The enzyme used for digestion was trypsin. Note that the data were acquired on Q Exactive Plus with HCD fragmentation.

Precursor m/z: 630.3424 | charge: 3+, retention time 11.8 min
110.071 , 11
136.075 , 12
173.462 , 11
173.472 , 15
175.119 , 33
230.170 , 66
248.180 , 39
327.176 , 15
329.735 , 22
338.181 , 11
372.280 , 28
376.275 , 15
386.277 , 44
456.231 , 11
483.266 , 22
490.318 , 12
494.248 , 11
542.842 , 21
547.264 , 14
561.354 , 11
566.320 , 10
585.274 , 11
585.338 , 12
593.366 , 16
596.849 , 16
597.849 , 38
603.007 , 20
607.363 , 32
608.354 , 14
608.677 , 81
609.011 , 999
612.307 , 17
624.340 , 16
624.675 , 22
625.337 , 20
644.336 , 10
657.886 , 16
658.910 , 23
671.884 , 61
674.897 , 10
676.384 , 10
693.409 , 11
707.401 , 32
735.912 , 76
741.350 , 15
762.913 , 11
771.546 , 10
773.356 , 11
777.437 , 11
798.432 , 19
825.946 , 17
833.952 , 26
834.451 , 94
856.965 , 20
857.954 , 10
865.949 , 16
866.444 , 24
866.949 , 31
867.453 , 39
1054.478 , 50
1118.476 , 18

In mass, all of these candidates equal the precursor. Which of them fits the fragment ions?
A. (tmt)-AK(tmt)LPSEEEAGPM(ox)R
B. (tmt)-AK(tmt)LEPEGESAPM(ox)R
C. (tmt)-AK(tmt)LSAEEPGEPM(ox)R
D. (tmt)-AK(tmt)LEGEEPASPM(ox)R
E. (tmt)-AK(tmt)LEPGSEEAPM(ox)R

(tmt)-AK(tmt)LPSEEEAGPM(ox)R, option A.

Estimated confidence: very strong
Interpreted peaks: 175.12 y1; 547.26 y5; 1118.48 y10; 329.74 b2 2+; 771.55 b3; 386.28 b3 2+; 542.84 b6 2+; 607.36 b7 2+; 671.88 b8 2+; 707.40 b9 2+; 735.91 b10 2+; 857.95 b12 2+; 483.27 y5-CH4SO; 612.31 y6-CH4SO; 741.35 y7-CH4SO; 1054.48 y10-CH4SO; 609.01 parent-CH4SO 3+; 624.34 parent-H2O 3+; 230.17 intact tag; 624.68 parent-H2O 3+ iso1